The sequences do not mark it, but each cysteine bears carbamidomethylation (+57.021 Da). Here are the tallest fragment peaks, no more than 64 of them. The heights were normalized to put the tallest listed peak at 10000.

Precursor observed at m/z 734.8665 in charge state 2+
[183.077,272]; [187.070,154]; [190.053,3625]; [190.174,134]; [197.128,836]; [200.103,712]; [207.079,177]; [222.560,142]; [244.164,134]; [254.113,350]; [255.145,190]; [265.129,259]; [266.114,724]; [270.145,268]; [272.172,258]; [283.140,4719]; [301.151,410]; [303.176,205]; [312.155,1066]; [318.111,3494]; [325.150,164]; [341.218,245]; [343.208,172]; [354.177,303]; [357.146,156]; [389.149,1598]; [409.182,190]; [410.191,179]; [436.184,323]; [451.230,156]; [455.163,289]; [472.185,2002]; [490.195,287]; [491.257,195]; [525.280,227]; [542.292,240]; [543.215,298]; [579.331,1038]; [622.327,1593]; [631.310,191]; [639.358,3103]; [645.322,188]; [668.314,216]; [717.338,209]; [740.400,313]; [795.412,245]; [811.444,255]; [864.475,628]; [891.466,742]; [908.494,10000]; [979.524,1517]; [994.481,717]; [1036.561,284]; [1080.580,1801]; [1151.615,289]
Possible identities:
#1 [+42.0106]-M[+15.9949]QATAPATPPAAGAR	0.99
Theoretical neutral mass: 1467.7140 Da | Error: +3.0 ppm | Intensity explained: 78% | Bond coverage: 9 of 14 | From protein: DUF4139 domain-containing protein (LMXM_08_29_2100, E9ALL3) | Residues: 1-15 | Organism: Leishmania mexicana | Order not shown by the fragments: P9-A12, G13-R15
What each peak is: 908.494 [y(10)+], 283.140 [internal QAT-H2O], 190.053 [b(1)+], 318.111 [b(2)+], 639.358 [y(7)+], 472.185 [b(4)-H2O+], 1080.580 [y(12)+], 389.149 [b(3)+], 622.327 [y(7)-NH3+], 979.524 [y(11)+], 891.466 [y(10)-NH3+], 200.103 [internal QA], 301.151 [internal QAT], 254.113 [b(2)-CH4SO+], 740.400 [y(8)+], 543.215 [b(5)-H2O+], 1151.615 [y(13)+], 490.195 [b(4)+], 270.145 [internal TAP], 811.444 [y(9)+], 525.280 [y(6)-NH3+], 303.176 [y(3)+], 325.150 [b(3)-CH4SO+]

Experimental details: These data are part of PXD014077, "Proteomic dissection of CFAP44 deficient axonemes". This one is from Leishmania mexicana MHOM/GT/2001/U1103. Sample details: strain: MHOM/GT/2001/U1103 Cas9 T7; material: flagellar skeletons (axonemes) of promastigotes; genotype: parental (Cas9 T7); extract: detergent- and salt-insoluble flagellar skeleton fraction. Proteins were cut into peptides with trypsin. Fragmentation was carried out by HCD, with Q Exactive as the instrument.